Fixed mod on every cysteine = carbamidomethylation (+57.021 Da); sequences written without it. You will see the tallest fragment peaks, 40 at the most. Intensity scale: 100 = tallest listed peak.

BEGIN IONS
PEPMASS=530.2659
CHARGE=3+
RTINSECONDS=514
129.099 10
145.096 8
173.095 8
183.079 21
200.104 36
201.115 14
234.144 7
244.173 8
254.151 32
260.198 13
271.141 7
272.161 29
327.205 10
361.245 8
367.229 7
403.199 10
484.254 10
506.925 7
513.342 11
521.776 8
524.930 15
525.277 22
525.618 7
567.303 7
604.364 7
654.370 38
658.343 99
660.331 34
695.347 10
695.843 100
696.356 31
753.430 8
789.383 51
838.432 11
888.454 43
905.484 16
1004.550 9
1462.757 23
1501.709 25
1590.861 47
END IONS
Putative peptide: AQAGEEVDANELKSK
P(correct): 90%
Modifications: none; Chemical formula: C65H109N19O27; Monoisotopic mass: 1587.7740 Da; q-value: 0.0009; Measured neutral mass: 1587.776 Da; Order not shown by the fragments: A1-Q2, G4-N10, E11-K13, S14-K15
Ion assignments:
m/z 200.104: b2+
m/z 183.079: b2-NH3+
m/z 695.347: y13++
m/z 234.144: y2+
m/z 271.141: b3+
m/z 604.364: y5+
Apparently also in the isolation window: ATVMPTSEPK, 2+, precursor 530.77. Ions: b3+ 272.161, b4+ 403.199, y6+ 658.343, y7+ 789.383, y8+ 888.454

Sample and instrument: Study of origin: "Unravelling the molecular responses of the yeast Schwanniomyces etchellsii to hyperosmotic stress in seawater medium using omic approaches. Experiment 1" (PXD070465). Sample details: organism: Schwanniomyces etchellsii; strain: CECT 11406; material: yeast cells. The proteins were cleaved with trypsin. Mass spectrometer used: TripleTOF 6600+.